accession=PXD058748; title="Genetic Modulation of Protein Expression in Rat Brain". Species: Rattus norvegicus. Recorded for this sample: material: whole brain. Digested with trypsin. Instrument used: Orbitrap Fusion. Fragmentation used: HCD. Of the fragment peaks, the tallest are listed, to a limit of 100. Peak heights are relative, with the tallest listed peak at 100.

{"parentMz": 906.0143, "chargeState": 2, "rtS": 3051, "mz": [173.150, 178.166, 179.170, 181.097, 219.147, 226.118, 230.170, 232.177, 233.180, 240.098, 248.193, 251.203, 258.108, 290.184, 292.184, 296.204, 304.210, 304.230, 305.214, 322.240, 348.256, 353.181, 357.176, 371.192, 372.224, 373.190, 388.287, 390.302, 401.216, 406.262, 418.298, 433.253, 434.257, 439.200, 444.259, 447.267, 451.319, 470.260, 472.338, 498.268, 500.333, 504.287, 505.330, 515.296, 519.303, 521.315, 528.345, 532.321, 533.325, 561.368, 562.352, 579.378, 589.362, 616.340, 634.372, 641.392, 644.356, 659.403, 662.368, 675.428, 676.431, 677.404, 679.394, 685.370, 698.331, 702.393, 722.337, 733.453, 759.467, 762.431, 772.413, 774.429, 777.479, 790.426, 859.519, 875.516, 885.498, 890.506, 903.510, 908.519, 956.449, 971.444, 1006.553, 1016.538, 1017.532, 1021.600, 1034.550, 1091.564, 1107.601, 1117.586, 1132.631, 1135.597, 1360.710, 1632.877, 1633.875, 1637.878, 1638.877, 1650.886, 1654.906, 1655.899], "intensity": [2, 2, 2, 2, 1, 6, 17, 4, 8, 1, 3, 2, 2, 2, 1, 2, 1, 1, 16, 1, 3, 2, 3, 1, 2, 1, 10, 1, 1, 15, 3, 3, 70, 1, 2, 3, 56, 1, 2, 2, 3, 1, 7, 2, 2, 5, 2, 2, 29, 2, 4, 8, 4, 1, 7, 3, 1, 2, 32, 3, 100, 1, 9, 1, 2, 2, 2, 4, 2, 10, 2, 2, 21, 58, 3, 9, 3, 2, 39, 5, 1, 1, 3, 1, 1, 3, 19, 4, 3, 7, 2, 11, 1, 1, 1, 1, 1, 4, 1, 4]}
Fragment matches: 451.319 (y1+ +K[TMTpro]) | 579.378 (y2+ +Q) | 676.431 (y3+ +P) | 777.479 (y4+ +T) | 908.519 (y5+ +M) | 1021.600 (y6+ +L) | 434.257 (b1+ +[TMTpro]-E) | 533.325 (b2+ +V) | 662.368 (b3+ +E) | 790.426 (b4+ +Q) | 903.510 (b5+ +L) | 1034.550 (b6+ +M) | 1135.597 (b7+ +T) | 1360.710 (b9+ +PQ) | 561.368 (y2-H2O+) | 562.352 (y2-NH3+) | 659.403 (y3-NH3+) | 759.467 (y4-H2O+) | 890.506 (y5-H2O+) | 1132.631 (y7-NH3+) | 644.356 (b3-H2O+) | 772.413 (b4-H2O+) | 885.498 (b5-H2O+) | 1016.538 (b6-H2O+) | 1017.532 (b6-NH3+) | 1117.586 (b7-H2O+) | 406.262 (a1+) | 505.330 (a2+) | 634.372 (a3+) | 762.431 (a4+) | 875.516 (a5+) | 1006.553 (a6+) | 1107.601 (a7+) | 226.118 (internal PQ) | 240.098 (internal EQ-H2O) | 258.108 (internal EQ) | 353.181 (internal EQL-H2O) | 357.176 (internal VEQ) | 371.192 (internal EQL) | 373.190 (internal QLM) | 470.260 (internal VEQL) | 305.214 (intact tag)
ID: [TMTpro]-EVEQLMTPQK[TMTpro] (99%)
Mods: a TMTpro tag on the N-terminus and a TMTpro tag on K10
Backbone bonds with an ion: 9 of 9
Organism: Rattus norvegicus
Measured neutral mass: 1810.014 Da
Residues whose order the peaks leave open: none